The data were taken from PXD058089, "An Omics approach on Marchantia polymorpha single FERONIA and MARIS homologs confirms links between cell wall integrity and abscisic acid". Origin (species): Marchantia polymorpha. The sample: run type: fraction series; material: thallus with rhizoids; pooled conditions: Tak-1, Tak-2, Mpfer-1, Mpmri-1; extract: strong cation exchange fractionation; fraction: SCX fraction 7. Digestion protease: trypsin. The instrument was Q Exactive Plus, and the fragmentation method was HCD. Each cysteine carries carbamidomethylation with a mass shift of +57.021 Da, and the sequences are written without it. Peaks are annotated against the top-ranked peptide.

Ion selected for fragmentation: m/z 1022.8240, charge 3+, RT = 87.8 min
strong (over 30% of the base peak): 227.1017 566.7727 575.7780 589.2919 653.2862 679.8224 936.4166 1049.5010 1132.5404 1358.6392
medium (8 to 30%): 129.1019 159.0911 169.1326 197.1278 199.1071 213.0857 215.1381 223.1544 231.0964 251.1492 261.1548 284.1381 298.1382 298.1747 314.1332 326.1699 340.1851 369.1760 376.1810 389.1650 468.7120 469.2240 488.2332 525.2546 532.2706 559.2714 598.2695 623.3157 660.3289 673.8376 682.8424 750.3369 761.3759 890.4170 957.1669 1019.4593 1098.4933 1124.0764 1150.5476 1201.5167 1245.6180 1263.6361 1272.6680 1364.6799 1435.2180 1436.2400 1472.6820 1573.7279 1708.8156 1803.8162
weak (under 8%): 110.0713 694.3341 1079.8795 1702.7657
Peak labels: 261.1548 (y2), 376.1810 (y3), 532.2706 (y5), 589.2919 (y6), 660.3289 (y7), 761.3759 (y8), 890.4170 (y9), 1019.4593 (y10), 1132.5404 (y11), 566.7727 (y11^2), 1358.6392 (y13), 679.8224 (y13^2), 1472.6820 (y14), 1573.7279 (y15), 1702.7657 (y16), 1803.8162 (y17), 251.1492 (b2), 653.2862 (b6), 750.3369 (b7), 936.4166 (b8), 468.7120 (b8^2), 1049.5010 (b9), 525.2546 (b9^2), 1150.5476 (b10), 575.7780 (b10^2), 1263.6361 (b11), 1364.6799 (b12), 682.8424 (b12^2), 1708.8156 (b15), 129.1019 (y1-H2O), 1245.6180 (b11-H2O), 623.3157 (b11-H2O^2), 673.8376 (b12-H2O^2), 223.1544 (a2), 197.1278 (internal-LT-H2O), 199.1071 (internal-PE-CO), 213.0857 (internal-DP), 215.1381 (internal-LT), 227.1017 (internal-PE), 231.0964 (internal-TE), 284.1381 (internal-PW), 314.1332 (internal-TDP), 340.1851 (internal-PEL), 469.2240 (internal-PELE), 598.2695 (internal-PELEE), 110.0713 (immonium H), 159.0911 (immonium W)
Candidate: HLDATDPWLTLTETNPELEETAGGVDNK
Confidence: very high
PTMs: none; Formula: C132H204N34O50; Monoisotopic mass: 3065.4466 Da; Precursor error: +1.2 ppm; Observed mass: 3065.450 Da; Residues whose order the peaks leave open: H1-L2, D3-D6, P16-E17, G24-V25, N27-K28